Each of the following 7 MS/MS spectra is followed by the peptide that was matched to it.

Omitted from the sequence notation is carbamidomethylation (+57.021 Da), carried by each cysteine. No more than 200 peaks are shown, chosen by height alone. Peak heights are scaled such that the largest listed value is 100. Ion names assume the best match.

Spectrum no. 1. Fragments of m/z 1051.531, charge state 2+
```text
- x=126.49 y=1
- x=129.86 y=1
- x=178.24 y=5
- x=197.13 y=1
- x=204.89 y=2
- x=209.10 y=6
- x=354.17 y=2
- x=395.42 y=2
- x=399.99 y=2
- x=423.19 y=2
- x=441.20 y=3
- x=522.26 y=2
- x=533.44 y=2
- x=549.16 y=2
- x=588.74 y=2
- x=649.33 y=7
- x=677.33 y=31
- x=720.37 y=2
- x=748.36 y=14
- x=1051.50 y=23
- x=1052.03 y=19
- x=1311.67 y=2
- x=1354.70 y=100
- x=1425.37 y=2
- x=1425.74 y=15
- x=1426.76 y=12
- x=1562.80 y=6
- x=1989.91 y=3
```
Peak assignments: 1354.70 -> y11 | 1425.74 -> y12 +A | 1562.80 -> y13 +H | 354.17 -> b3 +(pyro)-QLE | 441.20 -> b4 +S | 677.33 -> b6 +VH | 748.36 -> b7 +A | 423.19 -> b4-H2O | 522.26 -> b5-H2O | 197.13 -> a2 | 649.33 -> a6 | 720.37 -> a7 | 209.10 -> int HA
Candidate: (pyro)-QLESVHAPVYTTNLEYVR, probable
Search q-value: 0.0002
Protein's organism: Trichoplusia ni
Neutral mass: 2101.047 Da

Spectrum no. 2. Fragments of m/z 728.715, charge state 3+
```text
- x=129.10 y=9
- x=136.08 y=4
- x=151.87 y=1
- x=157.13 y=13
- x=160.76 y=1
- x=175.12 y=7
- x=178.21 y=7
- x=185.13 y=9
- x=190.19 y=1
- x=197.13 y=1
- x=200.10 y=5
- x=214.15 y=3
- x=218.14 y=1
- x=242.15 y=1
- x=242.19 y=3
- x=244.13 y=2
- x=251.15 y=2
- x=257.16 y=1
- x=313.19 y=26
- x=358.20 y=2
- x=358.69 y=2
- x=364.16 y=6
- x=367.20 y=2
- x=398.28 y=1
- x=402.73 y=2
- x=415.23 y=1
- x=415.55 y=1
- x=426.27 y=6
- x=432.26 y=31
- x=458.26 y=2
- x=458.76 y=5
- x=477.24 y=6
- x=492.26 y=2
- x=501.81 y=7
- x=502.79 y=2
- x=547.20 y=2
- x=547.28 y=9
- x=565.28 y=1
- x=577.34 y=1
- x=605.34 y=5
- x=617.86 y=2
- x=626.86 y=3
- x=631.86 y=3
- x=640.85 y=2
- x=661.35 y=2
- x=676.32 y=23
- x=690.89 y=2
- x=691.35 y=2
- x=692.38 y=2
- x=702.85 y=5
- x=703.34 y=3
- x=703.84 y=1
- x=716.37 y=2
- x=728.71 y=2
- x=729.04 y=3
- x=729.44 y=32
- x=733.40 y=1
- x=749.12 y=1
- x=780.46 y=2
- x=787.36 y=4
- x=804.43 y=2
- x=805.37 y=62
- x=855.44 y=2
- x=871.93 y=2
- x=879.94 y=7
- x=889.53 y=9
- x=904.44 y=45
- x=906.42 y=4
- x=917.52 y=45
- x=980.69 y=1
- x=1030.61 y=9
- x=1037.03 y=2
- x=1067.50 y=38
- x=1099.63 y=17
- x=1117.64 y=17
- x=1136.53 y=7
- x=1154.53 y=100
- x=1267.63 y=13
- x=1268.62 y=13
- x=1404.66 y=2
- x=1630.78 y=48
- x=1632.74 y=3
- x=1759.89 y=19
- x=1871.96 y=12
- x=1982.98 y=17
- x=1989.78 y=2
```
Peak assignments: 175.12 -> y1 +R | 432.26 -> y4 +GTV | 547.28 -> y5 +D | 676.32 -> y6 +E | 805.37 -> y7 +E | 904.44 -> y8 +V | 1067.50 -> y9 +Y | 1154.53 -> y10 +S | 1267.63 -> y11 +L | 702.85 -> y12++ +H | 1630.78 -> y14 +PE | 879.94 -> y15++ +K | 1871.96 -> y16 +L | 185.13 -> b2 +LA | 313.19 -> b3 +Q | 426.27 -> b4 +L | 780.46 -> b7 +KPE | 917.52 -> b8 +H | 1030.61 -> b9 +L | 1117.64 -> b10 +S | 640.85 -> b11++ +Y | 257.16 -> y2-NH3 | 415.23 -> y4-NH3 | 787.36 -> y7-H2O | 1136.53 -> y10-H2O | 1982.98 -> y17-NH3 | 1099.63 -> b10-H2O | 157.13 -> a2 | 398.28 -> a4 | 889.53 -> a8 | 728.71 -> precursor+++ | 200.10 -> int AQ | 214.15 -> int QL-CO | 242.15 -> int QL | 242.19 -> int LK | 251.15 -> int HL | 364.16 -> int PEH | 477.24 -> int PEHL | 492.26 -> int KPEH | 136.08 -> Y immonium | 703.34 -> y12++ 13C
Candidate: LAQLKPEHLSYVEEDGTVR, confident
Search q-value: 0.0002
Protein's organism: Trichoplusia ni
Neutral mass: 2183.123 Da

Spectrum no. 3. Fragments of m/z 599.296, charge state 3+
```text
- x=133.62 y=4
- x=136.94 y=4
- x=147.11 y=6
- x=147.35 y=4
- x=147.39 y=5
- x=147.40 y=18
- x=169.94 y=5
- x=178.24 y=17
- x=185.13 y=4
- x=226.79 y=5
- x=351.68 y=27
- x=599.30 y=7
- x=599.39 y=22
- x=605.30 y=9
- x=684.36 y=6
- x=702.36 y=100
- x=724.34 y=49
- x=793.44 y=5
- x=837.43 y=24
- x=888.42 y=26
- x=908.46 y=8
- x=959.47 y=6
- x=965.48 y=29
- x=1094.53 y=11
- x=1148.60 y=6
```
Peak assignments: 605.30 -> y5 | 702.36 -> y6 +P | 351.68 -> y6++ | 888.42 -> y8 +GE | 959.47 -> y9 +A | 724.34 -> b6 | 837.43 -> b7 +L | 908.46 -> b8 +A | 965.48 -> b9 +G | 1094.53 -> b10 +E | 185.13 -> int LA
Candidate: RYFAGELAGEPSNTQR, probable
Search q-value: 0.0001
Protein's organism: Trichoplusia ni
Neutral mass: 1794.866 Da

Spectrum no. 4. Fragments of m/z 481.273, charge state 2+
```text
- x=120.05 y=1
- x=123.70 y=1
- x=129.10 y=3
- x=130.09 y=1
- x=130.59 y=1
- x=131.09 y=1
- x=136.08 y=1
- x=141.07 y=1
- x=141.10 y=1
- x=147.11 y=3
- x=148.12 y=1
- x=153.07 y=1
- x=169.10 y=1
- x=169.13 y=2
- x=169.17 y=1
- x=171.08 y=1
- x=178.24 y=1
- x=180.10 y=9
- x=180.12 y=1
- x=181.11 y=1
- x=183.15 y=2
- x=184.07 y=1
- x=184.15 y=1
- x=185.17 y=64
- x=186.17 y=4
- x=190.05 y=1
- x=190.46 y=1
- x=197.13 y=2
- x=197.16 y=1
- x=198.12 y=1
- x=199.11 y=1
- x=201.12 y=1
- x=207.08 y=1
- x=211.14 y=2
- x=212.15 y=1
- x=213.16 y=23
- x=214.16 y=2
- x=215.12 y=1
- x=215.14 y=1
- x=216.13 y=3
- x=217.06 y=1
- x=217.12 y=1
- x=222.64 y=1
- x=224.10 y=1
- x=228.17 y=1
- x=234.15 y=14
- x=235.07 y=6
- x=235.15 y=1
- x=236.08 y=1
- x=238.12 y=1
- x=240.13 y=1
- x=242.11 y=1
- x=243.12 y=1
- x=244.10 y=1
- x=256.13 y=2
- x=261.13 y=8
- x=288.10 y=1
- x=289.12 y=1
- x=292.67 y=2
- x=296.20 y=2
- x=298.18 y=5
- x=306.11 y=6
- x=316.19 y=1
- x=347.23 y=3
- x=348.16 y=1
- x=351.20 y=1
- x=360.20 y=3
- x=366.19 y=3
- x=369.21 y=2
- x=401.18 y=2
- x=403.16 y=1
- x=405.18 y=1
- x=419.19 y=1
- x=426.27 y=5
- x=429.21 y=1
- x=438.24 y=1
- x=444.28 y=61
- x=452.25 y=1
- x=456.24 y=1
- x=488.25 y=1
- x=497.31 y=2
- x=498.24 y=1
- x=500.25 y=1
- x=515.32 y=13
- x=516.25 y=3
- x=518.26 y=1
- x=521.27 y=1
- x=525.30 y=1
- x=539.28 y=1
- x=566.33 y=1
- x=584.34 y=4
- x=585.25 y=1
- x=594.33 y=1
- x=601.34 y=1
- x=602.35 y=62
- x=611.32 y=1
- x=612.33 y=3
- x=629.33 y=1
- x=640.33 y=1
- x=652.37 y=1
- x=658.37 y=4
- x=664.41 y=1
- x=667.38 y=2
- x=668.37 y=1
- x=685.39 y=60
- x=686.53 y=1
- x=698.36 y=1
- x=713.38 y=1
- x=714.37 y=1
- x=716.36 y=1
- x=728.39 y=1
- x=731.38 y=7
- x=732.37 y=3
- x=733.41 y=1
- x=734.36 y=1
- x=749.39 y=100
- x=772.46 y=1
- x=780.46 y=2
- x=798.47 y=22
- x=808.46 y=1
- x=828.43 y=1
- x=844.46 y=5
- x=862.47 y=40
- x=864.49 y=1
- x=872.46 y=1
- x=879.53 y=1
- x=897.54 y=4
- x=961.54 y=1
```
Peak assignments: 147.11 -> y1 +K | 234.15 -> y2 +S | 347.23 -> y3 +L | 444.28 -> y4 +P | 222.64 -> y4++ | 515.32 -> y5 +A | 602.35 -> y6 +S | 749.39 -> y7 +M(ox) | 862.47 -> y8 +L | 213.16 -> b2 +VL | 360.20 -> b3 +M(ox) | 518.26 -> b5 +SA | 129.10 -> y1-H2O | 130.09 -> y1-NH3 | 216.13 -> y2-H2O | 217.12 -> y2-NH3 | 426.27 -> y4-H2O | 497.31 -> y5-H2O | 584.34 -> y6-H2O | 292.67 -> y6-H2O++ | 685.39 -> y7-CH4SO | 731.38 -> y7-H2O | 732.37 -> y7-NH3 | 366.19 -> y7-H2O++ | 798.47 -> y8-CH4SO | 844.46 -> y8-H2O | 296.20 -> b3-CH4SO | 429.21 -> b4-H2O | 500.25 -> b5-H2O | 664.41 -> b7-CH4SO | 185.17 -> a2 | 961.54 -> precursor | 141.10 -> int AP-CO | 169.10 -> int AP | 183.15 -> int PL-CO | 201.12 -> int LS | 207.08 -> int M(ox)S-CO | 211.14 -> int PL | 217.06 -> int M(ox)S-H2O | 235.07 -> int M(ox)S | 238.12 -> int SAP-H2O | 256.13 -> int SAP | 261.13 -> int LM(ox) | 288.10 -> int M(ox)SA-H2O | 298.18 -> int PLS | 306.11 -> int M(ox)SA | 348.16 -> int LM(ox)S | 369.21 -> int SAPL | 403.16 -> int M(ox)SAP | 419.19 -> int LM(ox)SA | 131.09 -> y1-NH3 13C | 148.12 -> y1 13C | 184.15 -> int PL-CO 13C | 186.17 -> a2 13C | 212.15 -> int PL 13C | 214.16 -> b2 13C | 235.15 -> y2 13C | 236.08 -> int M(ox)S 13C
Candidate: VLM(ox)SAPLSK, confident
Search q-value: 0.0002
Neutral mass: 960.531 Da

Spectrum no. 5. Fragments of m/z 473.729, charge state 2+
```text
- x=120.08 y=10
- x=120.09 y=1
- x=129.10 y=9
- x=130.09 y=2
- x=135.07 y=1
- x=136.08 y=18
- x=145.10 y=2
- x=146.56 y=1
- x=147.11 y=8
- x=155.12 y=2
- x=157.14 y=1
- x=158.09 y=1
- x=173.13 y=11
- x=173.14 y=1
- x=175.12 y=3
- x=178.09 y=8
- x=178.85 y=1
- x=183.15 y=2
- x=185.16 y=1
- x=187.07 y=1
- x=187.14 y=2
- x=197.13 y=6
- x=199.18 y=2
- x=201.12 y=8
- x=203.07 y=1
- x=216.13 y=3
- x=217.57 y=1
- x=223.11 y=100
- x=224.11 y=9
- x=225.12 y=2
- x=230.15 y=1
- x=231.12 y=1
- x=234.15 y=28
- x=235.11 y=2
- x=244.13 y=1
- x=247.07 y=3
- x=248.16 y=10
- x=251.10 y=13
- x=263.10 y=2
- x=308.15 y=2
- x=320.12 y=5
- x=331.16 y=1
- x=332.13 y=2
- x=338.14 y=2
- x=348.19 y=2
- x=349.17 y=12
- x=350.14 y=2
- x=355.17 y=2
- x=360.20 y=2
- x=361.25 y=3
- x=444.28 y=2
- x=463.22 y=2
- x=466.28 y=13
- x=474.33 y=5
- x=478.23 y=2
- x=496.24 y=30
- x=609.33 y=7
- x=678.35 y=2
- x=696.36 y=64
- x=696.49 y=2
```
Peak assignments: 147.11 -> y1 +K | 234.15 -> y2 +S | 349.17 -> y3 +D | 496.24 -> y4 +F | 609.33 -> y5 +I | 696.36 -> y6 +S | 251.10 -> b2 +SY | 338.14 -> b3 +S | 129.10 -> y1-H2O | 130.09 -> y1-NH3 | 216.13 -> y2-H2O | 331.16 -> y3-H2O | 478.23 -> y4-H2O | 320.12 -> b3-H2O | 223.11 -> a2 | 173.13 -> int SI-CO | 201.12 -> int SI | 203.07 -> int DS | 235.11 -> int FD-CO | 263.10 -> int FD | 348.19 -> int SIF | 350.14 -> int FDS | 463.22 -> int SIFD | 120.08 -> F immonium | 136.08 -> Y immonium | 224.11 -> a2 13C
Candidate: SYSIFDSK, confident
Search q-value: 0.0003
Protein's organism: Trichoplusia ni
Neutral mass: 945.443 Da

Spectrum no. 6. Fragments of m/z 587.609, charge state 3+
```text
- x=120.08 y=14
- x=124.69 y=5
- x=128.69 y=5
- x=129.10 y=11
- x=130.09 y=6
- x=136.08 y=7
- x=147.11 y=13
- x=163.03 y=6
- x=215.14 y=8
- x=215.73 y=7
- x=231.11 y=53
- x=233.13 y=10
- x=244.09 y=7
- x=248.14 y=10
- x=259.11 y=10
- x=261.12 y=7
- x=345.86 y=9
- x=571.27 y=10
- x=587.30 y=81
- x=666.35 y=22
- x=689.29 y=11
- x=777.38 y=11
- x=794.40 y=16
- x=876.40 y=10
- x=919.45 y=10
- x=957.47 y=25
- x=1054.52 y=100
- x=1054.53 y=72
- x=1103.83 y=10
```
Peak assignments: 147.11 -> y1 +K | 666.35 -> y5 | 794.40 -> y6 +Q | 957.47 -> y7 +Y | 1054.52 -> y8 +P | 571.27 -> y9++ +S | 129.10 -> y1-H2O | 130.09 -> y1-NH3 | 777.38 -> y6-NH3 | 259.11 -> b2-NH3 | 689.29 -> b6-H2O | 248.14 -> a2 | 233.13 -> int PY-CO | 244.09 -> int EN | 261.12 -> int PY | 120.08 -> F immonium | 136.08 -> Y immonium
Candidate: QFENTSPYQEDFKK, probable
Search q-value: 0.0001
Neutral mass: 1759.805 Da

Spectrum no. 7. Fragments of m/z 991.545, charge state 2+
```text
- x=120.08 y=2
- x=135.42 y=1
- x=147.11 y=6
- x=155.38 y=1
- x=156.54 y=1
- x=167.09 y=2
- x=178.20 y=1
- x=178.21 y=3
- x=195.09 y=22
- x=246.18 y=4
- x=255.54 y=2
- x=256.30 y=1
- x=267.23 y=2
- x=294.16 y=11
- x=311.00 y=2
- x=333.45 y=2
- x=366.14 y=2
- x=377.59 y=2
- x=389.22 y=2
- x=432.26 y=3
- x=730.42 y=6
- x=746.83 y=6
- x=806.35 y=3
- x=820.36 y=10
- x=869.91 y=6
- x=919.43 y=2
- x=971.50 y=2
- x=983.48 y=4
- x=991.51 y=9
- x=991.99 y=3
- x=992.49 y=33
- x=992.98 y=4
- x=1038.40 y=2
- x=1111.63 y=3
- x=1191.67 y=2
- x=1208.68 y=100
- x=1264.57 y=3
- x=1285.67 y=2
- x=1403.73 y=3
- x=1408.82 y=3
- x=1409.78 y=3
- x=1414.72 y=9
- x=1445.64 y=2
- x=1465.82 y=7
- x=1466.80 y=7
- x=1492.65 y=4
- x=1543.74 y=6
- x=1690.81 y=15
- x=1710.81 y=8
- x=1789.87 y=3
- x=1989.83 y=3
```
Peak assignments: 432.26 -> y4 | 730.42 -> y7 +ANI | 1111.63 -> y11 | 1208.68 -> y12 +P | 1465.82 -> y15 +GSL | 389.22 -> b3 +FIQ | 120.08 -> F immonium
Candidate: FIQQGSLPGPQVANIGVTR, probable
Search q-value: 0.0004
Protein's organism: Trichoplusia ni
Neutral mass: 1981.075 Da

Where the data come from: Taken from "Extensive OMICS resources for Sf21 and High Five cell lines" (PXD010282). Organisms in this study: Spodoptera frugiperda and Trichoplusia ni. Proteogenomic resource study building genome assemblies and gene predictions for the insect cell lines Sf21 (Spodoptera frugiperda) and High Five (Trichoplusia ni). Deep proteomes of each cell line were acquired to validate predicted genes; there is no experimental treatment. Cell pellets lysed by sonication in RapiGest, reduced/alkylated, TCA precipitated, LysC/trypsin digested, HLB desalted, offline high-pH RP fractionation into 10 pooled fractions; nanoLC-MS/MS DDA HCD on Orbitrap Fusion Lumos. Digestion protease: trypsin. Fragments with a clear isotope pattern were recalculated as singly charged ions.